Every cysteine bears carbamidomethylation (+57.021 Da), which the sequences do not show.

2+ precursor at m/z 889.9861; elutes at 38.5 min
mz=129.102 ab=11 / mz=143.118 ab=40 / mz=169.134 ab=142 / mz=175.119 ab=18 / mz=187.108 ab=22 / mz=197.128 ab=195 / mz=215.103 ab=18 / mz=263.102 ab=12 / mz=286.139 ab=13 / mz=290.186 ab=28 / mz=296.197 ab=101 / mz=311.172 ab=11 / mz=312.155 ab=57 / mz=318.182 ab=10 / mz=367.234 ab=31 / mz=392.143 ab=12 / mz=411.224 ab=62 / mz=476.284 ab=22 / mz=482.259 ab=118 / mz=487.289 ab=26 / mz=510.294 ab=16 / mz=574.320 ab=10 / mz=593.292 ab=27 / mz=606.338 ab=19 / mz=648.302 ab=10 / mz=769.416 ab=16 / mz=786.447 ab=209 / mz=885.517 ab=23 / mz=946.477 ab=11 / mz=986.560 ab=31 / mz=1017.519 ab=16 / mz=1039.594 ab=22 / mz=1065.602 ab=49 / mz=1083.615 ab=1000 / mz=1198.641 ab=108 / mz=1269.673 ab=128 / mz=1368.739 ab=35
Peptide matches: {"DVPVVADPTVPNVTVTR": "confident"}
Mods: none
Precursor mass error: +0.1 ppm
Bonds covered: 11 of 16
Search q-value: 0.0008
Protein: Rho GDP-dissociation inhibitor 2 (Arhgdib, Q61599)
Precursor neutral mass: 1777.958 Da
Cleavage: one end was not made by the enzyme
Stretches of unproven order: D1-V2, P11-V13, T14-T16
Assigned peaks:
1083.615,y10
786.447,y7
197.128,internal VP
169.134,internal VP-CO
1269.673,y12
482.259,internal PVVAD
1198.641,y11
296.197,internal VPV
411.224,b4
312.155,b3
1065.602,y10-H2O
1368.739,y13
367.234,internal PVVA
986.560,y9
885.517,y8
187.108,a2
476.284,y4
215.103,b2
175.119,y1
510.294,b5
769.416,y7-NH3
286.139,internal VAD
311.172,internal VPN

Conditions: Taxonomy: Mus musculus. Experimental condition: strain: C57BL/6; material: knee joint cartilage; health: osteoarthritis (anterior cruciate ligament transection). The digestion used trypsin. Instrument for these spectra: Q Exactive HF.